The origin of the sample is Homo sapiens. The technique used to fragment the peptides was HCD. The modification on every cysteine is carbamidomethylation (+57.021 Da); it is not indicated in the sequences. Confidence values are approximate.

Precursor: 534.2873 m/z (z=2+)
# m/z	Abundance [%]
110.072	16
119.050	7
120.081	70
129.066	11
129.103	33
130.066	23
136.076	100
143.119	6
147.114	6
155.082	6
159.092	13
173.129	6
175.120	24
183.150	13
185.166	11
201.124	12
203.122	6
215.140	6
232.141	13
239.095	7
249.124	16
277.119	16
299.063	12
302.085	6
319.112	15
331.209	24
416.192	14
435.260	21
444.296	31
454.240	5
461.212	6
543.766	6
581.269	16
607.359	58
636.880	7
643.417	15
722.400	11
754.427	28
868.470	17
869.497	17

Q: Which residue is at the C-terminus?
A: R, arginine.

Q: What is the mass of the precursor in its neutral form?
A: It is 1066.560 Da, since (m/z − 1.00728) × 2 gives that value.

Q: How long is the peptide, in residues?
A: The peptide has 10 residues.

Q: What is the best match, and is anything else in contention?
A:
* AGANFYIVGR - 99%

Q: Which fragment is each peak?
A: 120.081 immonium F; 129.066 b_2; 136.076 immonium Y; 175.120 y_1; 232.141 y_2; 331.209 y_3; 444.296 y_4; 461.212 b_5; 607.359 y_5; 754.427 y_6; 868.470 y_7

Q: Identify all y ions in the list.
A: y1, y2, y3, y4, y5, y6 and y7.

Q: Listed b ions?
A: b2 and b5.

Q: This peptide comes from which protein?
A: Bifunctional 3'-phosphoadenosine 5'-phosphosulfate synthase 1 (PAPSS1, O43252), residues 513 to 522; the same sequence is also encoded elsewhere (other genes: 1).